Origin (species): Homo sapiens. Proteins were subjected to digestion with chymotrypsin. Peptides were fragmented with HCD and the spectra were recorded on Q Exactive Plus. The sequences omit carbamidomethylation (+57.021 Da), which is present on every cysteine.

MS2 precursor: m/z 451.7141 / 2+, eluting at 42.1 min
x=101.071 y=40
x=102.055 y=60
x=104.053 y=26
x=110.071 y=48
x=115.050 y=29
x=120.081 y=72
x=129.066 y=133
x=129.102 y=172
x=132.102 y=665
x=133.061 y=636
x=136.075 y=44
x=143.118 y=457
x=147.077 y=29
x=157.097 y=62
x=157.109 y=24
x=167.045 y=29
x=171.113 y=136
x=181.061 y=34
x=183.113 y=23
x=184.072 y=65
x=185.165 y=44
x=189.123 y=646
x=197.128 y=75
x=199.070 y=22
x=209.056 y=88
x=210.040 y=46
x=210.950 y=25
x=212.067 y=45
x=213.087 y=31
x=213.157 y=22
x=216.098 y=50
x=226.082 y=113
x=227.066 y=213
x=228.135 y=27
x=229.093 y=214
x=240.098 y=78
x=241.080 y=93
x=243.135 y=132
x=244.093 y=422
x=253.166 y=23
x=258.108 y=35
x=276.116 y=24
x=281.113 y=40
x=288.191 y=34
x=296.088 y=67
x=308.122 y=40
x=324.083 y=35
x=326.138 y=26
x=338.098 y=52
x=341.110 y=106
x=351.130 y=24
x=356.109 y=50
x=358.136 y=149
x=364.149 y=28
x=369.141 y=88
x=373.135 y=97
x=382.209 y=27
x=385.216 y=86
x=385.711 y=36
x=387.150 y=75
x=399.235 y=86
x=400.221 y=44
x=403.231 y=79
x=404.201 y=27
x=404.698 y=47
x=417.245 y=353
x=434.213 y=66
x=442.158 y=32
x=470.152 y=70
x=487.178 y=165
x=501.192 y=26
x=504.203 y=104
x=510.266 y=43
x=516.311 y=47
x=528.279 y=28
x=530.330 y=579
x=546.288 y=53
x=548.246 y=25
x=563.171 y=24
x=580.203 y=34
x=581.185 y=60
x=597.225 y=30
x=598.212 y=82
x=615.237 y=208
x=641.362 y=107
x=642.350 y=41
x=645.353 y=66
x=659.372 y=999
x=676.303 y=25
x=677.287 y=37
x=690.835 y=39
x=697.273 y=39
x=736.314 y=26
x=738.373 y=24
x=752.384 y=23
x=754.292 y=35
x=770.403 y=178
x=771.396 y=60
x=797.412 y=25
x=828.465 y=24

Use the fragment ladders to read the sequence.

Taking the precursor at m/z 451.7141 with its charge of 2+, we get a neutral mass of 901.414 Da.

y series, C-terminal residue first, counted from water plus a proton (19.018):
y1 132.102: +113.084 = L/I
y2 189.123: +57.021 = G
y3 288.191: +99.068 = V
Beyond the last y ion, up to the whole peptide (MH+): 614.23 = an unresolved gap

Reading the b ions from the N-terminus, with a proton (1.007) as the start:
b2 229.093: +228.086 = a gap that may be M + P, or N + N (this step gives no order)
b3 358.136: +129.043 = E
b4 487.178: +129.042 = E
b5 615.237: +128.059 = Q
Step from the last b ion to MH+ less water: 269.17 = a gap that may be L/I + R (this step gives no order)

Partial sequence: [228.086]EEQVGL. L stands for leucine or isoleucine, which have the same mass.

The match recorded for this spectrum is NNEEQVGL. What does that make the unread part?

The gap of 228.086 is NN, calculated 228.086.
The whole peptide comes to 901.414 Da, against 901.414 measured.

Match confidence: very likely
Fragment assignments: 132.102: y1, 189.123: y2, 288.191: y3, 229.093: b2, 358.136: b3, 487.178: b4, 615.237: b5, 171.113: y2-H2O, 212.067: b2-NH3, 341.110: b3-NH3, 470.152: b4-NH3, 597.225: b5-H2O, 598.212: b5-NH3, 697.273: b6-NH3, 369.141: int EEQ-H2O, 373.135: int NEE, 387.150: int EEQ, 501.192: int NEEQ, 101.071: imm Q, 102.055: imm E